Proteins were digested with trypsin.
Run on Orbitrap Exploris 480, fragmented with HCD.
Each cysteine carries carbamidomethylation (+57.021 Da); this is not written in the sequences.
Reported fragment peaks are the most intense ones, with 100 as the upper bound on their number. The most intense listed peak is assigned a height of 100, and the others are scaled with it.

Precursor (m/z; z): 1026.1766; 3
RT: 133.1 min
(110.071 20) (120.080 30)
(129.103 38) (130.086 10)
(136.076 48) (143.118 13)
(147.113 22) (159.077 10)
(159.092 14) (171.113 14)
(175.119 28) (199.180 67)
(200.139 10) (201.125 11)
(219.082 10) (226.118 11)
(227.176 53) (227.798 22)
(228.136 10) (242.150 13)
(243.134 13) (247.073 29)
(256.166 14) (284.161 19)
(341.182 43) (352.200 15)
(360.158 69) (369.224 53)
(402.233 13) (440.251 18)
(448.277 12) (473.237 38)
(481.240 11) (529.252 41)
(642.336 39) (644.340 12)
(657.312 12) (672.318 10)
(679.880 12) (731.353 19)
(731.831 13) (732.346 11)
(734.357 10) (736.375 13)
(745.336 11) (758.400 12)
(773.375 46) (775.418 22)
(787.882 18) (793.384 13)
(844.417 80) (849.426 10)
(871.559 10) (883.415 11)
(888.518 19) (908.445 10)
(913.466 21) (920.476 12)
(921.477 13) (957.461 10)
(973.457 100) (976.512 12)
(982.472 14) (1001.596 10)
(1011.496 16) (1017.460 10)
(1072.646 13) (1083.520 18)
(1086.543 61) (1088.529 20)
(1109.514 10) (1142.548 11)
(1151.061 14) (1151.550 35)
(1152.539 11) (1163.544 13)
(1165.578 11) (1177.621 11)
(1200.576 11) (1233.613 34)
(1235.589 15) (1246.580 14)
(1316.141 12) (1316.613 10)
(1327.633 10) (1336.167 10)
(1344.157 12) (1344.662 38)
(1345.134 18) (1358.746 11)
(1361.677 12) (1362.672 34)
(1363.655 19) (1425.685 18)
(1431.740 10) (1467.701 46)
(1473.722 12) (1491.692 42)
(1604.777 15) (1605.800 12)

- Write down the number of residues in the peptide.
  It contains 26 residues.

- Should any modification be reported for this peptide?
  No.

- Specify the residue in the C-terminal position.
  Arginine (R).

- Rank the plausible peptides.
  - LLYGTEVHTDTNKIEEFLEAMLCPPR, confident

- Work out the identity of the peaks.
  110.07 = H immonium; 120.08 = F immonium; 136.08 = Y immonium; 159.08 = int. GT; 175.12 = y1; 199.18 = a2; 227.18 = b2; 243.13 = int. IE; 352.20 = y3-NH3; 369.22 = y3; 529.25 = y4; 642.34 = y5; 758.40 = b7-H2O; 773.38 = y6; 844.42 = y7; 849.43 = b15-NH3++; 913.47 = b8; 973.46 = y8; 1086.54 = y9; 1142.55 = y19-NH3++; 1151.06 = y19++; 1200.58 = y20++; 1233.61 = y10; 1327.63 = b12-NH3; 1344.16 = y23++; 1344.66 = b12; 1362.67 = y11; 1425.69 = y24++; 1473.72 = y25-NH3++; 1491.69 = y12; 1604.78 = y13

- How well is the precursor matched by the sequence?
  The deviation from the calculated m/z of 1026.1755 is +1.1 ppm.

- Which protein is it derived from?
  Chloride intracellular channel protein 1 (Clic1, Q9Z1Q5), residues 67 to 92.

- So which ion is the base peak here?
  The signal at m/z 973.457 corresponds to y8, namely the last 8 residues (EAMLCPPR), charge 1+.

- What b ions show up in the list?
  b2, b8 and b12.